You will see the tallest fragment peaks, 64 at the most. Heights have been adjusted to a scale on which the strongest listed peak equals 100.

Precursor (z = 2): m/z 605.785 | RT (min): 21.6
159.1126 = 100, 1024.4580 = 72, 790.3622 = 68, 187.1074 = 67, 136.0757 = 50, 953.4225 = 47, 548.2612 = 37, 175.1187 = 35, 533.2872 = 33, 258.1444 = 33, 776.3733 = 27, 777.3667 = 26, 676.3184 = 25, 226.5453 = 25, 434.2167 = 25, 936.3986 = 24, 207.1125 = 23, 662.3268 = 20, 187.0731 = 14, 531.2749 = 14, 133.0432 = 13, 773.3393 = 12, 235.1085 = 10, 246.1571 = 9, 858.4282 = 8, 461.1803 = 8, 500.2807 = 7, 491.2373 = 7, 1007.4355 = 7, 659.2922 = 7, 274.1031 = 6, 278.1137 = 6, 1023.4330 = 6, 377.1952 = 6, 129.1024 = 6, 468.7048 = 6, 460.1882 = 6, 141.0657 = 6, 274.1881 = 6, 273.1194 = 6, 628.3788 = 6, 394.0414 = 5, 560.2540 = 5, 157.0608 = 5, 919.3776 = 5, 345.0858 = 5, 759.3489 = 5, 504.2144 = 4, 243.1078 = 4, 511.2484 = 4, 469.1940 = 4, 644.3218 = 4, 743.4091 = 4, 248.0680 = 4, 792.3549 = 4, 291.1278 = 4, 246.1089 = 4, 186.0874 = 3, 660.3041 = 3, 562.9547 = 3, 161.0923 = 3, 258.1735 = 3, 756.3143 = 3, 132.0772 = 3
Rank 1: SVAYNQGNMAR (99%)
PTMs: none; Theoretical neutral mass: 1209.5561 Da; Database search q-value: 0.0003; Source protein: ABC transporter substrate-binding protein (CBS1_09695, A0ABX5QTY2); Location: 444-454; Neutral mass: 1209.555 Da; Residues whose order the peaks leave open: S1-V2
Assigned peaks:
159.1126 = 100 a2, 1024.4580 = 72 y9, 790.3622 = 68 y7, 187.1074 = 67 b2, 136.0757 = 50 Imm-Y, 953.4225 = 47 y8, 548.2612 = 37 y5, 175.1187 = 35 y1, 533.2872 = 33 unknown, 258.1444 = 33 b3, 776.3733 = 27 unknown, 777.3667 = 26 unknown, 676.3184 = 25 y6, 226.5453 = 25 unknown, 434.2167 = 25 unknown, 936.3986 = 24 y8-NH3, 207.1125 = 23 int AY-CO, 662.3268 = 20 unknown, 187.0731 = 14 unknown, 531.2749 = 14 unknown, 133.0432 = 13 unknown, 773.3393 = 12 y7-NH3, 235.1085 = 10 int AY, 246.1571 = 9 y2, 858.4282 = 8 unknown, 461.1803 = 8 unknown, 500.2807 = 7 unknown, 491.2373 = 7 y4, 1007.4355 = 7 y9-NH3, 659.2922 = 7 y6-NH3, 274.1031 = 6 unknown, 278.1137 = 6 int YN, 1023.4330 = 6 unknown, 377.1952 = 6 y3, 129.1024 = 6 unknown, 468.7048 = 6 y8-NH3 2+, 460.1882 = 6 unknown, 141.0657 = 6 unknown, 274.1881 = 6 unknown, 273.1194 = 6 unknown, 628.3788 = 6 unknown, 394.0414 = 5 unknown, 560.2540 = 5 unknown, 157.0608 = 5 unknown, 919.3776 = 5 unknown, 345.0858 = 5 unknown, 759.3489 = 5 unknown, 504.2144 = 4 y9-NH3 2+, 243.1078 = 4 int NQ, 511.2484 = 4 unknown, 469.1940 = 4 unknown, 644.3218 = 4 unknown, 743.4091 = 4 unknown, 248.0680 = 4 unknown, 792.3549 = 4 unknown, 291.1278 = 4 unknown, 246.1089 = 4 unknown, 186.0874 = 3 int QG, 660.3041 = 3 unknown, 562.9547 = 3 unknown, 161.0923 = 3 unknown, 258.1735 = 3 unknown, 756.3143 = 3 unknown, 132.0772 = 3 unknown

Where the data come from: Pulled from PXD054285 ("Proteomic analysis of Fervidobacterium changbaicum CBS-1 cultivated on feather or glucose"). The sample was taken from Fervidobacterium changbaicum. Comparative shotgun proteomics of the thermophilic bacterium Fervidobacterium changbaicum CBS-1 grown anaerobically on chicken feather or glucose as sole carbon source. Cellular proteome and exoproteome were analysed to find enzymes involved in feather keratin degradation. Peptides were produced with trypsin as the protease. The experiment used Orbitrap Exploris 480 as its mass spectrometer.